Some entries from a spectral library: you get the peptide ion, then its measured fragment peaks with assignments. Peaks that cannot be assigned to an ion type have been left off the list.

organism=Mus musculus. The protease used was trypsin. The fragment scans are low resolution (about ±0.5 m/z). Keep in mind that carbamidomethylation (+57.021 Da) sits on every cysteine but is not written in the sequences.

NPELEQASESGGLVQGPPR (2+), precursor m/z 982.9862
* 195.09 / 32 b2-NH3
* 212.17 / 100 b2
* 341.17 / 66 b3
* 369.32 / 26 y3
* 409.24 / 29 y4-NH3
* 426.14 / 45 y4
* 454.23 / 30 b4
* 554.28 / 47 y5
* 583.31 / 32 b5
* 653.27 / 57 y6
* 880.58 / 36 y9
* 881.60 / 24 y9 13C
* 967.53 / 76 y10
* 968.55 / 42 y10 13C
* 1096.68 / 50 y11
* 1097.65 / 40 y11 13C
* 1183.72 / 83 y12
* 1184.71 / 62 y12 13C
* 1254.68 / 66 y13
* 1255.65 / 50 y13 13C
* 1365.73 / 24 y14-NH3
* 1382.75 / 45 y14
* 1383.77 / 41 y14 13C
Confidence: confident

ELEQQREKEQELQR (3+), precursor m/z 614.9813
* 175.10 / 29 y1
* 215.20 / 47 a2
* 225.18 / 16 b2-H2O
* 243.18 / 12 b2
* 416.27 / 18 y3
* 512.41 / 12 b8-H2O^2
* 545.37 / 24 y4
* 572.16 / 18 y13^3
* 609.29 / 70 parent-H2O^3
* 628.38 / 11 b5
* 672.54 / 30 y10^2
* 673.48 / 37 y5
* 736.57 / 52 y11^2
* 801.19 / 100 y12^2
* 857.60 / 21 y13^2
* 1041.62 / 13 b8
Confidence: confident

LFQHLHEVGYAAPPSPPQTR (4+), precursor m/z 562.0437
* 175.18 / 28 y1
* 233.23 / 21 a2
* 299.88 / 43 y5^2
* 440.36 / 37 y8^2
* 453.41 / 37 b7^2
* 501.29 / 68 y4
* 531.59 / 97 b9^2
* 598.57 / 100 y5
* 612.96 / 71 b10^2
* 639.35 / 20 b5 or b11-H2O^2
* 648.69 / 56 b11^2
* 685.47 / 30 y6
* 782.43 / 64 y7
* 783.45 / 30 y7 13C
Confidence: confident